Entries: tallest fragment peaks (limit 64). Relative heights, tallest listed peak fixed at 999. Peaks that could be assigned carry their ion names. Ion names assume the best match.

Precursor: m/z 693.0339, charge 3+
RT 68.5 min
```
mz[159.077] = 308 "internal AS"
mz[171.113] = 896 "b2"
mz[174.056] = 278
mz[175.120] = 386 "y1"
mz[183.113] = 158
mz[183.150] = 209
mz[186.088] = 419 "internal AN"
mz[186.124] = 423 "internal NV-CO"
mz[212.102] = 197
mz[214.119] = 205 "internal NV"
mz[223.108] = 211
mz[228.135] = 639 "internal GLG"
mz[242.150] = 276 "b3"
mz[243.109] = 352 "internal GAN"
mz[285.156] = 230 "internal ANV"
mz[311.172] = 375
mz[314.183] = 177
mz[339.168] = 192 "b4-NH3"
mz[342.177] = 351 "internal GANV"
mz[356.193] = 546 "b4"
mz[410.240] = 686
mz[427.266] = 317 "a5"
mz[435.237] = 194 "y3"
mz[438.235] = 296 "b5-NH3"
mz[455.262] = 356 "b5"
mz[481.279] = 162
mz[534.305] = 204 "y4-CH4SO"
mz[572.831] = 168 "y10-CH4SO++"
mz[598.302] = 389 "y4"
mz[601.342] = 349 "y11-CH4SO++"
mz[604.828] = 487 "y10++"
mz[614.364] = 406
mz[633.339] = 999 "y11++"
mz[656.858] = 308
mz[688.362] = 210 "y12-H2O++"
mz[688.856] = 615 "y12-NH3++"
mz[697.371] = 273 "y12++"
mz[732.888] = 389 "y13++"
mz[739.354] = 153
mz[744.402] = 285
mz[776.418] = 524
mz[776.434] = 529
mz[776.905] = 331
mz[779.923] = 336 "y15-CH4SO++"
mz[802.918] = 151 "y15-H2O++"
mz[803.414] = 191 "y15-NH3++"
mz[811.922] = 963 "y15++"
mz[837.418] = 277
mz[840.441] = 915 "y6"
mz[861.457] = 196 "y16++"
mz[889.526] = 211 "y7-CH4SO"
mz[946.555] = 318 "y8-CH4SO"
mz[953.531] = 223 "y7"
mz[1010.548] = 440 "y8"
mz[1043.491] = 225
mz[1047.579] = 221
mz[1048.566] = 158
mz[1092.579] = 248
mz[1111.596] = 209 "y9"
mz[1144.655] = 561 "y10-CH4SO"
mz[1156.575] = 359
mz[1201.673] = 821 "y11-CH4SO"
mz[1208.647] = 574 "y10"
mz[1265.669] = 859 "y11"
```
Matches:
1. LGANVASAQGPTGLGK[+57.0215]YLM[+15.9949]R [0.75]

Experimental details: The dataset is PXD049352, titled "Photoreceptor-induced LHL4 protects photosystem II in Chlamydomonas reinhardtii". The biological material was derived from Chlamydomonas reinhardtii. Protease for the digest: trypsin. The mass spectrometer used for acquisition was Orbitrap Exploris 480.